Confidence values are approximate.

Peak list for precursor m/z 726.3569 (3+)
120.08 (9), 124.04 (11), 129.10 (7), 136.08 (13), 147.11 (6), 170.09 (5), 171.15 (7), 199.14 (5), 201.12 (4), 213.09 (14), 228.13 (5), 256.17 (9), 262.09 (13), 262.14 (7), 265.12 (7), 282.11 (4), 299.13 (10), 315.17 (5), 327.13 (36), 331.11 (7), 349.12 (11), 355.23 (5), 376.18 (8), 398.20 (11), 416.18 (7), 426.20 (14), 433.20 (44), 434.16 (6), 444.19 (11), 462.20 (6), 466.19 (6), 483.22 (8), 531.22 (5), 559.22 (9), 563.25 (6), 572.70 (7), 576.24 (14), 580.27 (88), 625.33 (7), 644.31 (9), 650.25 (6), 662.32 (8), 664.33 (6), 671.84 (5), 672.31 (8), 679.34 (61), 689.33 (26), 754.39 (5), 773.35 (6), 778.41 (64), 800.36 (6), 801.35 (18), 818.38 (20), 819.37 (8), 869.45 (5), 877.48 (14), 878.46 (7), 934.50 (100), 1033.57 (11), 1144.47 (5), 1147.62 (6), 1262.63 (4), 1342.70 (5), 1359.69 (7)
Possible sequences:
1. (+57.02)-GM(+15.99)SLNLEPDNVGVVVFGNDK [0.80]
Precursor neutral mass: 2176.049 Da
Peak identities:
120.08 → imm. F
129.10 → y1-H2O
147.11 → y1
171.15 → VV-CO internal
199.14 → VV internal
201.12 → SL internal
213.09 → PD internal
228.13 → LN internal
256.17 → VGV internal
262.09 → b2
262.14 → y2
315.17 → SLN internal
327.13 → PDN internal
331.11 → b3-H2O
349.12 → b3
355.23 → VGVV internal
376.18 → y3
398.20 → b4-CH4SO
416.18 → y4-NH3
426.20 → PDNV internal
433.20 → y4
444.19 → b4-H2O
462.20 → b4
483.22 → PDNVG internal
559.22 → b5-NH3
563.25 → y5-NH3
576.24 → b5
580.27 → y5
625.33 → b6-CH4SO
662.32 → y6-NH3
671.84 → y13-NH3^2
672.31 → b6-NH3
679.34 → y6
689.33 → b6
778.41 → y7
800.36 → b7-H2O
801.35 → b7-NH3
818.38 → b7
877.48 → y8
934.50 → y9
1033.57 → y10
1147.62 → y11
1262.63 → y12
1359.69 → y13

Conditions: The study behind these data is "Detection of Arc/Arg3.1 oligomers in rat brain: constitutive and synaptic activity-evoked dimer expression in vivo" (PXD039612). The sample was prepared from Rattus norvegicus. Protein digestion was performed with trypsin. The instrument in this experiment was Orbitrap Exploris 480; ions were fragmented by HCD.